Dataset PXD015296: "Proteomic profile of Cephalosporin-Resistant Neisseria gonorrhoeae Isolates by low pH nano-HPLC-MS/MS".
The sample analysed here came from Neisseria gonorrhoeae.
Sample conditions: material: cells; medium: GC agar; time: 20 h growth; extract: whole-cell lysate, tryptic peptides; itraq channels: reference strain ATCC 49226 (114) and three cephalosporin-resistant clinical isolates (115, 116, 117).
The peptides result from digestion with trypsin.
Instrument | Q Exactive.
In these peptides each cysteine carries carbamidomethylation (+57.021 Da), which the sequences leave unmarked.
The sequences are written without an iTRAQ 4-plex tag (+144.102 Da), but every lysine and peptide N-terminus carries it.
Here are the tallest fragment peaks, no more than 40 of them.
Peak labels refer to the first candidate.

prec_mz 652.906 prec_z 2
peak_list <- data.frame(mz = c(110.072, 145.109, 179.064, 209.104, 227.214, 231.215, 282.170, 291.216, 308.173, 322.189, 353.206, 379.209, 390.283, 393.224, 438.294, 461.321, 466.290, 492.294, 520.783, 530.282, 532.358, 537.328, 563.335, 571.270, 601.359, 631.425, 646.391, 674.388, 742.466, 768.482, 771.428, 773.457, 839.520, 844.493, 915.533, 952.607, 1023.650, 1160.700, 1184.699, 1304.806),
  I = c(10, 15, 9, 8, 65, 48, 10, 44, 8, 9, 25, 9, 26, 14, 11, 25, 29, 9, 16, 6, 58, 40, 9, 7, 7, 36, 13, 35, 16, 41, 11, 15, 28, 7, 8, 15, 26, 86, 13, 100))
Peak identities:
110.072 → imm. H
145.109 → intact tag
209.104 → AH internal
282.170 → b1
291.216 → y1
308.173 → AHV internal
322.189 → LAH internal
353.206 → b2
379.209 → AHVA internal
390.283 → y2
393.224 → ALAH internal
438.294 → a3
461.321 → y3
466.290 → b3
532.358 → y4
537.328 → b4
631.425 → y5
646.391 → a5
674.388 → b5
768.482 → y6
773.457 → b6
839.520 → y7
844.493 → b7
915.533 → b8
952.607 → y8
1023.650 → y9
1304.806 → parent
Proposed sequence: HALAHVAAVK
Confidence: very strong
PTMs: only the fixed ones
Chemical formula: C54[13C]6H101N17[15N]2O13
Calculated monoisotopic mass: 1303.7968 Da
Matched intensity: 69%
Cleavages seen: 9 of 9
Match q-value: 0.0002
Stretches of unproven order: none